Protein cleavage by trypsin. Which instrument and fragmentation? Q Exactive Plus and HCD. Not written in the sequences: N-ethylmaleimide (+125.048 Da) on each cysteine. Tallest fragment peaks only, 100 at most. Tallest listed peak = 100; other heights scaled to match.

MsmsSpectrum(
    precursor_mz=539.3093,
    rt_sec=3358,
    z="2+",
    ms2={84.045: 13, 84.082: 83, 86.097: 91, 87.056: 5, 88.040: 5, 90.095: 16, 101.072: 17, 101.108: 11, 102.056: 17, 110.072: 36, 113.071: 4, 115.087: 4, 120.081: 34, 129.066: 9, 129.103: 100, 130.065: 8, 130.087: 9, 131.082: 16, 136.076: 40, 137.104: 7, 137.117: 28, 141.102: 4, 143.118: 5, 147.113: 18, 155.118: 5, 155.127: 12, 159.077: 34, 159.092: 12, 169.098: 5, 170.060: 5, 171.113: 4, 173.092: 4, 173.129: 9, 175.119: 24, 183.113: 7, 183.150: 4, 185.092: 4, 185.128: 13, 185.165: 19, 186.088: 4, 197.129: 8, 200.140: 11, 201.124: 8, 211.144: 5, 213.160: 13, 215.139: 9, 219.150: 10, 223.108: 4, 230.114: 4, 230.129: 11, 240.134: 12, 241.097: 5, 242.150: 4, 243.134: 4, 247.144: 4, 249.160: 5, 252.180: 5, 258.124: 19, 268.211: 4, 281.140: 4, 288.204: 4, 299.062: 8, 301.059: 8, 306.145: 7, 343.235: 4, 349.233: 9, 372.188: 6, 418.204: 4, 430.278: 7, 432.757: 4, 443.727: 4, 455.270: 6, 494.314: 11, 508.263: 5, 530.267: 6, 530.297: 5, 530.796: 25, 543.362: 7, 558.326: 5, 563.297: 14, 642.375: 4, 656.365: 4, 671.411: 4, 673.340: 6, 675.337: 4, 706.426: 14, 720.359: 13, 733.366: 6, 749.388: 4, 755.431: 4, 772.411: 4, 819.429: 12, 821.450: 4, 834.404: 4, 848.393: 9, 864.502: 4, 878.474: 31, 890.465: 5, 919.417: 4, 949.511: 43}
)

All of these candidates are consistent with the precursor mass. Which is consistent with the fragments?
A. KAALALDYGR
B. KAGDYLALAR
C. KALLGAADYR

Candidate B.

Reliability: 99%
Matched peaks: 175.119 is y1 +R, 430.278 is y4 +ALA, 543.362 is y5 +L, 706.426 is y6 +Y, 821.450 is y7 +D, 878.474 is y8 +G, 949.511 is y9 +A, 200.140 is b2 +KA, 372.188 is b4 +GD, 183.113 is b2-17, 240.134 is b3-17, 101.108 is a1, 530.297 is precursor-18^2, 530.796 is precursor-17^2, 84.082 is imm K-17, 86.097 is imm L/I, 88.040 is imm D, 136.076 is imm Y